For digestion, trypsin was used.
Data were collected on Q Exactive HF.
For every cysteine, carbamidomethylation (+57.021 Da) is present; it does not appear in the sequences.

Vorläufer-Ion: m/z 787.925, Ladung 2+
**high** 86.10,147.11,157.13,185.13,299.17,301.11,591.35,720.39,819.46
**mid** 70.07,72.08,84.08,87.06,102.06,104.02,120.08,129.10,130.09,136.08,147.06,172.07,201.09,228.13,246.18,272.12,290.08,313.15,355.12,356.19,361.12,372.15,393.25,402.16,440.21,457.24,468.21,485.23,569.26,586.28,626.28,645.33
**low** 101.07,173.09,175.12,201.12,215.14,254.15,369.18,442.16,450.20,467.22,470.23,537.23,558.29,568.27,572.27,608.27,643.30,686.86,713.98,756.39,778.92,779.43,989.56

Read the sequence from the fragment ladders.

Precursor (2+) at m/z 787.925: neutral mass 1573.835 Da.

y series, C-terminal end first, starting from the mass of water plus a proton (19.018):
y1 147.11: +128.09 = K
y2 246.18: +99.07 = V
y3 393.25: +147.07 = F
y5 591.35: +198.10 = perhaps P + T (order unknown)
y6 720.39: +129.04 = E
y7 819.46: +99.07 = V
y9 989.56: +170.10 = perhaps A + V, or G + L/I (order unknown)
Beyond the last y ion, up to the whole peptide (MH+): 585.28 = an unread stretch

Reading from the N-terminal end, the b series starts at a proton (1.007):
b2 185.13: +184.12 = perhaps A + L/I (order unknown)
b3 299.17: +114.04 = N
b4 356.19: +57.02 = G
b5 485.23: +129.04 = E
b6 586.28: +101.05 = T
b7 643.30: +57.02 = G
b8 756.39: +113.09 = L/I

Result: [gap 184.12]NGETGLVE[gap 198.10]FVK, incomplete where a mass is shown. L is written for L/I.

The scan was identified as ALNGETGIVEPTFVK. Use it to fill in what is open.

- AL: calculated 184.121, observed 184.12
- PT: calculated 198.100, observed 198.10
Whole peptide: calculated 1573.835 Da, measured 1573.835.

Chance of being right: 99%
Peak assignments:
imm(P): 70.07
imm(V): 72.08
imm(K-NH3): 84.08
imm(L/I): 86.10
imm(N): 87.06
imm(E): 102.06
imm(F): 120.08
y(1)-H2O: 129.10
y(1)-NH3: 130.09
y(1): 147.11
a(2): 157.13
int NG: 172.07
b(2): 185.13
int LN: 228.13
y(2): 246.18
b(3): 299.17
int NGE: 301.11
b(4): 356.19
y(3): 393.25
int NGET: 402.16
a(5): 457.24
b(5)-H2O: 467.22
b(5)-NH3: 468.21
b(5): 485.23
a(6): 558.29
b(6)-H2O: 568.27
b(6)-NH3: 569.26
b(6): 586.28
y(5): 591.35
b(7)-NH3: 626.28
b(7): 643.30
y(13)-H2O++: 686.86
y(6): 720.39
b(8): 756.39
precursor-H2O++: 778.92
precursor-H2O++ iso1: 779.43
y(7): 819.46
y(9): 989.56